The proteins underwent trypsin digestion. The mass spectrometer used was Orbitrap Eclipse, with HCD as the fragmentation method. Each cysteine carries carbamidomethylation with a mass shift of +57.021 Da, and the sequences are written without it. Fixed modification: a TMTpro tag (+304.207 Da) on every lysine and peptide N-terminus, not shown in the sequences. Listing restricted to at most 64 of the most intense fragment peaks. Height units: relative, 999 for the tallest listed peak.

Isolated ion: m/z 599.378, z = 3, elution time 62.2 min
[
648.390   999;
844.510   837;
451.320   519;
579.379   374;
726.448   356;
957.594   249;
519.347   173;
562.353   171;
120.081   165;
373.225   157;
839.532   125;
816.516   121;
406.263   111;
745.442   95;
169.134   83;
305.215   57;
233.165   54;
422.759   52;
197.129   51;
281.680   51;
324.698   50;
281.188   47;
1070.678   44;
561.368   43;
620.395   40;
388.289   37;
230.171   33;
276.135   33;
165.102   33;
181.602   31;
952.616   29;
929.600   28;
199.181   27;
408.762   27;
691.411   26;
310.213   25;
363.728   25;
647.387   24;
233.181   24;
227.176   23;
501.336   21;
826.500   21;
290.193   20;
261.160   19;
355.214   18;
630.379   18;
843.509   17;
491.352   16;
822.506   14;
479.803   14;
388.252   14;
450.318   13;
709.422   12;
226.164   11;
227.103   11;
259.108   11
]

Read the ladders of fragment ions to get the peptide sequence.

The neutral mass is 1795.112 Da for the 3+ precursor at m/z 599.378.

y ions: C-terminus first, starting mass water plus a proton (19.018):
y1 451.320: +432.302 = K(+304.21)
y2 579.379: +128.059 = Q
y3 726.448: +147.069 = F
y4 839.532: +113.084 = L/I
y5 952.616: +113.084 = L/I
Delta (MH+ - last y): 843.50 = a stretch that the mass alone does not identify

b ladder, read from the N-terminal end, beginning with a proton (1.007):
b1 406.263: +405.256 = T with the terminal +304.21
b2 519.347: +113.084 = L/I
b3 648.390: +129.043 = E
b4 745.442: +97.052 = P
b5 844.510: +99.068 = V
b6 957.594: +113.084 = L/I
b7 1070.678: +113.084 = L/I
Taking water and the last b ion from MH+ leaves 707.43 = a stretch that the mass alone does not identify

The peptide TIEPVILFQK is the match, with a theoretical mass of 1795.110 Da. The mass differences alone cannot distinguish L from I.

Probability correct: 99%
Peak annotations: 120.08 (imm(F)), 169.13 (int PV-CO), 197.13 (int PV), 199.18 (int IL-CO), 226.16 (y1 2+), 227.10 (int EP), 227.18 (int IL), 233.17 (int LF-CO), 261.16 (int LF), 276.14 (int FQ), 281.68 (y2-NH3 2+), 290.19 (y2 2+), 305.22 (intact tag), 310.21 (int PVI), 355.21 (y3-NH3 2+), 363.73 (y3 2+), 406.26 (b1), 451.32 (y1), 491.35 (a2), 501.34 (b2-H2O), 519.35 (b2), 561.37 (y2-H2O), 562.35 (y2-NH3), 579.38 (y2), 620.40 (a3), 630.38 (b3-H2O), 648.39 (b3), 709.42 (y3-NH3), 726.45 (y3), 745.44 (b4), 816.52 (a5), 822.51 (y4-NH3), 826.50 (b5-H2O), 839.53 (y4), 844.51 (b5), 929.60 (a6), 952.62 (y5), 957.59 (b6), 1070.68 (b7)